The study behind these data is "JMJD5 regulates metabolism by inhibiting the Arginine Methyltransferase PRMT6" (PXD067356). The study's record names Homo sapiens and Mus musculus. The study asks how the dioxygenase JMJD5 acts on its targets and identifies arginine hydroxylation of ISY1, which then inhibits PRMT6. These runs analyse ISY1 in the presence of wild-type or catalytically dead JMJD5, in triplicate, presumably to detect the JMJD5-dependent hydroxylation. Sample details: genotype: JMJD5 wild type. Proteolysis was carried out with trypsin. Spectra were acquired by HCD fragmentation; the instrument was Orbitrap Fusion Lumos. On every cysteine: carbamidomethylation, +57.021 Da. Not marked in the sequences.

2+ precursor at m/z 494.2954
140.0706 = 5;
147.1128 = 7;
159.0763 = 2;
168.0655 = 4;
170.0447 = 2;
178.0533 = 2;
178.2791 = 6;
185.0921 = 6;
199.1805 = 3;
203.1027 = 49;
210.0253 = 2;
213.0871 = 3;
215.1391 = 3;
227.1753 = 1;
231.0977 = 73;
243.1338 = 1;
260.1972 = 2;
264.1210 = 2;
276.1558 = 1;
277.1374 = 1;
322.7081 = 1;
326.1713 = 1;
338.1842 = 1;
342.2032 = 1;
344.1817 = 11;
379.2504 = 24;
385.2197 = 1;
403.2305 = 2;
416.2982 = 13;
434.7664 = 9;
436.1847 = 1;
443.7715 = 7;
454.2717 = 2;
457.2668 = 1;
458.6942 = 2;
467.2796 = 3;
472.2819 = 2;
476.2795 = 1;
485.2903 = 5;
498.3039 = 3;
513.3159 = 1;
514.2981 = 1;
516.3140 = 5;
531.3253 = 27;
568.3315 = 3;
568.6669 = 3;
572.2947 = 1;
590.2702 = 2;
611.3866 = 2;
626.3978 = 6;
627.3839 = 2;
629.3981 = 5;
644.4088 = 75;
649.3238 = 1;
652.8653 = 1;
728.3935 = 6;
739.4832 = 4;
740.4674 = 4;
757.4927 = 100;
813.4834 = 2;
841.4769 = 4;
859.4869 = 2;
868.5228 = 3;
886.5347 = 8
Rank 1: TEILDRLK
ID confidence: 0.99
PTMs: none
Formula: C43H78N12O14
Calculated mass: 986.5760 Da
Error: +0.2 ppm
Explained intensity: 87%
Bonds covered: 7 of 7
Protein: Protein fantom (RPGRIP1L, Q68CZ1)
Location: 404-411
Measured neutral mass: 986.576 Da
Stretches of unproven order: none
Fragment annotation:
147.11,y1+
260.20,y2+
416.30,y3+
531.33,y4+
644.41,y5+
322.71,y5++
757.49,y6+
379.25,y6++
886.53,y7+
443.77,y7++
231.10,b2+
344.18,b3+
457.27,b4+
572.29,b5+
728.39,b6+
841.48,b7+
513.32,y4-H2O+
514.30,y4-NH3+
626.40,y5-H2O+
627.38,y5-NH3+
739.48,y6-H2O+
740.47,y6-NH3+
868.52,y7-H2O+
434.77,y7-H2O++
213.09,b2-H2O+
326.17,b3-H2O+
203.10,a2+
813.48,a7+
485.29,precursor-H2O++
199.18,int IL-CO
215.14,int EI-CO
227.18,int IL
243.13,int EI
342.20,int ILD
385.22,int LDR
498.30,int ILDR